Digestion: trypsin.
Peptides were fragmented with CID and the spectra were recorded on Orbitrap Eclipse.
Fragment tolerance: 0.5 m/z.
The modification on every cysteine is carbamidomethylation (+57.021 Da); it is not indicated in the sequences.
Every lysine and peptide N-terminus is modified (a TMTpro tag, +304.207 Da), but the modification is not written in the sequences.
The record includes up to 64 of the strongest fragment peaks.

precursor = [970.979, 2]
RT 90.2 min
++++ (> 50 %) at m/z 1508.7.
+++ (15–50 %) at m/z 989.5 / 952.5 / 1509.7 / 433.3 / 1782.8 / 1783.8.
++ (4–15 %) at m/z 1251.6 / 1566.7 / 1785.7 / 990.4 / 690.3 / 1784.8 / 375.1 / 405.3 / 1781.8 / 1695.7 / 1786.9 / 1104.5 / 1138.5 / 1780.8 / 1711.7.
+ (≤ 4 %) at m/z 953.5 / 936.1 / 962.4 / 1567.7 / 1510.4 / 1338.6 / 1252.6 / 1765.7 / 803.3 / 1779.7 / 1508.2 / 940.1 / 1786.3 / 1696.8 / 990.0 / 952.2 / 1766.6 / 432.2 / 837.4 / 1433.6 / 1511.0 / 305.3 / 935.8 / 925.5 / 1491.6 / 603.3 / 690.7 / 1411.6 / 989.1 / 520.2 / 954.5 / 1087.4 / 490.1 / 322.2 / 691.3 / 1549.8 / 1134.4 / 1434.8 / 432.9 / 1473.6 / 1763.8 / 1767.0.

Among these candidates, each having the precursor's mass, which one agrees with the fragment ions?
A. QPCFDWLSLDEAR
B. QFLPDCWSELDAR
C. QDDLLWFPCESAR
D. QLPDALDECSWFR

Best fit: A

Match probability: 99%
Fragment matches: 1508.7 y12 | 989.5 y8 | 952.5 b5 | 1509.7 y12+i | 433.3 b1 | 1251.6 y10 or b7 | 1566.7 b10 | 375.1 y3 | 405.3 a1 | 1695.7 b11 | 1104.5 y9 | 1138.5 b6 | 953.5 b5+i | 1567.7 b10+i | 1338.6 b8 | 803.3 y7 | 1696.8 b11+i | 837.4 b4 | 1433.6 b9-H2O | 603.3 y5